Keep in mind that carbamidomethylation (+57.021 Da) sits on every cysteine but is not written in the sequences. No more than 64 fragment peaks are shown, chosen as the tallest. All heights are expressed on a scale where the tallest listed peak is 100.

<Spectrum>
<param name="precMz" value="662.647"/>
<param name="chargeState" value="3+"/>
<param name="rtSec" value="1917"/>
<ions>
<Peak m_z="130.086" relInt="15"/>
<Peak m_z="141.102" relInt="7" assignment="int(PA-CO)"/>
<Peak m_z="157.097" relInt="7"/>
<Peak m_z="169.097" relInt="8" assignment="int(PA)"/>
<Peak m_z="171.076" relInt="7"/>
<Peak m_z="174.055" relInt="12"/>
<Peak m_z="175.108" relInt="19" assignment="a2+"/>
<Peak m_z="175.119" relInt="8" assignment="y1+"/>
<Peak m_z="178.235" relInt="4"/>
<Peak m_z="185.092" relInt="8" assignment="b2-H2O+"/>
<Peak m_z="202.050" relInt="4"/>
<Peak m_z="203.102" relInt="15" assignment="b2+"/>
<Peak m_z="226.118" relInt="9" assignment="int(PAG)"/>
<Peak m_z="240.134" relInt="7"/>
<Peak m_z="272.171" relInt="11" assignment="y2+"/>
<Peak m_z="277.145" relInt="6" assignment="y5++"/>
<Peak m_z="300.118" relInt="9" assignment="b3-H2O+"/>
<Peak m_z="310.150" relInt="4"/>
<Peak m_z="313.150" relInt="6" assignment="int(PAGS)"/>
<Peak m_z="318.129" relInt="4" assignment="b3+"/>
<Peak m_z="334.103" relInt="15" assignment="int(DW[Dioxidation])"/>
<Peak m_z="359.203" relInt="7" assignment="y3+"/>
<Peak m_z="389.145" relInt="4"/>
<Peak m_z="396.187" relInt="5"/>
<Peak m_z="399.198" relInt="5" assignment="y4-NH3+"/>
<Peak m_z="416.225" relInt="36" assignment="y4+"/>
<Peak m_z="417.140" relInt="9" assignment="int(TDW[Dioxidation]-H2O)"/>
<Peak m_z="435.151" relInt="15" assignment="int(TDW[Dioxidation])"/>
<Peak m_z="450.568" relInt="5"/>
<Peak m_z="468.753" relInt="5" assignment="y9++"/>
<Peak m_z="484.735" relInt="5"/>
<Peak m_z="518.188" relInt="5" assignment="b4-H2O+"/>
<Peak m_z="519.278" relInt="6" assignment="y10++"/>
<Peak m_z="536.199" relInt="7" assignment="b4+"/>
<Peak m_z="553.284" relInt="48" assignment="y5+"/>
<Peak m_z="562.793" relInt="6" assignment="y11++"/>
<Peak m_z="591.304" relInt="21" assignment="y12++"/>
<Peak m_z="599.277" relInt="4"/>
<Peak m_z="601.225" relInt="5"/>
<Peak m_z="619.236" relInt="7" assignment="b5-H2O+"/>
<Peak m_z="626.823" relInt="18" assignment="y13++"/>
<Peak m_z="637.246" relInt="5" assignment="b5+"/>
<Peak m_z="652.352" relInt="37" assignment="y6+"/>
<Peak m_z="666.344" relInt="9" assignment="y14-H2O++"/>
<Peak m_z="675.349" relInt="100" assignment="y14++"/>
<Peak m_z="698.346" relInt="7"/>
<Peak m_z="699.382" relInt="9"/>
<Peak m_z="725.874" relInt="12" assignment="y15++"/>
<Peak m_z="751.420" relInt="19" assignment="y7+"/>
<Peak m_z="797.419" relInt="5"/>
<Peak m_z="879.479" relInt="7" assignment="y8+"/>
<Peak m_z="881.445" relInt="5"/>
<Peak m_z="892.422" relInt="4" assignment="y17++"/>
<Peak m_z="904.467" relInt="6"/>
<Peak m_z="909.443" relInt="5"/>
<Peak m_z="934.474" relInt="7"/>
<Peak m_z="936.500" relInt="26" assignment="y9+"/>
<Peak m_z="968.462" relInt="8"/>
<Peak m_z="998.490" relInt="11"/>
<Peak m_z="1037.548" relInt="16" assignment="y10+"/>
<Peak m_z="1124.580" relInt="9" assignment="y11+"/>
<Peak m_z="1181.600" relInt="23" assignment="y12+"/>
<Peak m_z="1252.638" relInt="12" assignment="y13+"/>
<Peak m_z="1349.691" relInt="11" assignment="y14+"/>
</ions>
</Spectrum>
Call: TTDW[Dioxidation]TPAGSTGQVVHGSPR
Match probability: 90%
Lower-ranked matches: nothing close
Matched intensity: 80%; Bond coverage: 17 of 18; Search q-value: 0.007; Protein: Cartilage intermediate layer protein 1 (CILP, O75339); Location: 96-114; Organism: Homo sapiens; Residues whose order the peaks leave open: none

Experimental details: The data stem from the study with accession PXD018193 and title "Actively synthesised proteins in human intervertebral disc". The sample derives from Homo sapiens. Recorded for this sample: material: annulus fibrosus; treatment: ex vivo explant culture with heavy arginine and lysine in hypoxia (1% oxygen); time: 7 days; medium: arginine- and lysine-free alpha-MEM with 10% dialysed FBS, Arg6 and Lys4. Protein digestion was performed with trypsin. Mass spectrometer: Orbitrap Fusion Lumos. Fragmentation method: HCD.